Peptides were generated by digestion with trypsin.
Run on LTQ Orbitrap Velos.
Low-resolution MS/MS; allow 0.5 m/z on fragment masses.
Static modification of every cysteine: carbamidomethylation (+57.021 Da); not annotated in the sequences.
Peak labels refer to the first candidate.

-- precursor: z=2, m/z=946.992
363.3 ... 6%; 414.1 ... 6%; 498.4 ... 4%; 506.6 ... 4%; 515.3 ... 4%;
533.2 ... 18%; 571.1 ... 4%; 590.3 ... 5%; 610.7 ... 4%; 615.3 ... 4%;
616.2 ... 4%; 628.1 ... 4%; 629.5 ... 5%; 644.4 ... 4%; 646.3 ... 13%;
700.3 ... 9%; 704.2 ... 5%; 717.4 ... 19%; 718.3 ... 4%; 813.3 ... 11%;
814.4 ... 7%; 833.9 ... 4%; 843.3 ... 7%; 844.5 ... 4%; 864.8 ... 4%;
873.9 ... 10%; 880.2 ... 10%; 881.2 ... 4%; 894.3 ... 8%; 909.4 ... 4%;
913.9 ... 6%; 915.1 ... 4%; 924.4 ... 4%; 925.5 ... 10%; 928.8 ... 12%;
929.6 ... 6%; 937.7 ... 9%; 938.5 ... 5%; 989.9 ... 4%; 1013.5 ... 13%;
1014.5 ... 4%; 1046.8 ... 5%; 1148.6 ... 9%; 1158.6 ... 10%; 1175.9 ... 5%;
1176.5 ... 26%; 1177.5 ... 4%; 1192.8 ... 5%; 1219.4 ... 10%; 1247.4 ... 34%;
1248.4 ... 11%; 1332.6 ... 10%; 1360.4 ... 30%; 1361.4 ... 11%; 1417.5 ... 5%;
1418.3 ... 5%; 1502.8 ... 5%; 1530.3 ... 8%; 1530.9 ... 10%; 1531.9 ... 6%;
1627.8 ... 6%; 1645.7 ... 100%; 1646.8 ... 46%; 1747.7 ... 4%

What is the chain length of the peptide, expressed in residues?
The peptide is 18 residues long.

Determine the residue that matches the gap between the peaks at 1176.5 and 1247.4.
The step is 70.9; alanine (A) has residue mass 71.0 and matches it.

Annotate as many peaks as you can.
y3 (363.3); b4 (414.1); y5-H2O (515.3); y5 (533.2); a6 (615.3); y6 (646.3); b7 (700.3); y7 (717.4); y7 isotope (718.3); b8 (813.3); b8 isotope (814.4); b17^2 or y16-H2O^2 (873.9); y8 (880.2); y8 isotope (881.2); b9-H2O (924.4); b9-NH3 (925.5); precursor-H2O^2 (937.7); b10 (1013.5); b10 isotope (1014.5); a11 (1148.6); b11-H2O (1158.6); b11 (1176.5); b11 isotope (1177.5); a12 (1219.4); b12 (1247.4); b12 isotope (1248.4); a13 (1332.6); b13 (1360.4); b13 isotope (1361.4); b14 (1417.5); a15 (1502.8); b15 (1530.9); b15 isotope (1531.9); b16-H2O (1627.8); b16 (1645.7); b16 isotope (1646.8); y16-NH3 (1747.7)

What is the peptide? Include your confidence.
1. AGREQTGLEAYALGLDTK (99%)

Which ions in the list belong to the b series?
b4, b7, b8, b10, b11, b12, b13, b14, b15 and b16.